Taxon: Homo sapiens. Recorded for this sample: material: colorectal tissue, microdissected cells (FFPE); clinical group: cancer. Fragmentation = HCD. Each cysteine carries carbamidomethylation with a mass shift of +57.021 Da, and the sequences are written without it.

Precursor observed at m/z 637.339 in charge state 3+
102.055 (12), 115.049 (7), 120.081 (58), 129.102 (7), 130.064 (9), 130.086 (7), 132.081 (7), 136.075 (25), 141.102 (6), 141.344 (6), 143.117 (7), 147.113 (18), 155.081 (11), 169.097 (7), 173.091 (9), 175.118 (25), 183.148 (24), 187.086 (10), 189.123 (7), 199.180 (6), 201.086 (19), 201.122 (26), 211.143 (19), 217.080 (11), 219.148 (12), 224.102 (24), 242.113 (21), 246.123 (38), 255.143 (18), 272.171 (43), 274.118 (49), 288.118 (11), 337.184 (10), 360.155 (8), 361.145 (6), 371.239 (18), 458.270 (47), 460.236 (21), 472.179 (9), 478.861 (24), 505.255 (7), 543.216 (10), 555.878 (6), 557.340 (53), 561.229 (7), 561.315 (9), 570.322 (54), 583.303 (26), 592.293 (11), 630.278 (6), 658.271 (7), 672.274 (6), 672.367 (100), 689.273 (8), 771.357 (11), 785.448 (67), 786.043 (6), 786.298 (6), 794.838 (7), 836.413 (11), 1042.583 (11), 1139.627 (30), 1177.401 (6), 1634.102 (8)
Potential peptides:
1. SWSEAPLPGSLLDVSVPR [0.99]
PTMs: none
Chemical formula: C86H136N22O27
Theoretical neutral mass: 1908.9945 Da
Share of listed intensity explained: 71%
Bond coverage: 12 of 17
From protein: Apolipoprotein B receptor (APOBR, Q0VD83)
Organism: Homo sapiens
Labelled peaks: y1 = 175.118, y2 = 272.171, y3 = 371.239, y4 = 458.270, y5 = 557.340, y6 = 672.367, y7 = 785.448, y10 = 1042.583, y11 = 1139.627, y11++ = 570.322, b2 = 274.118, b3 = 361.145, b5 = 561.229, b7 = 771.357, y2-NH3 = 255.143, y11-H2O++ = 561.315, b4-H2O = 472.179, b5-H2O = 543.216, a2 = 246.123, int(AP-CO) = 141.102, int(PG) = 155.081, int(AP) = 169.097, int(EA-CO) = 173.091, int(PL-CO) = 183.148, int(EA) = 201.086, int(SL) = 201.122, int(PL) = 211.143, int(SE) = 217.080, int(PGS-H2O) = 224.102, int(PGS) = 242.113, int(SEA) = 288.118, int(PGSLLD) = 583.303, E immonium = 102.055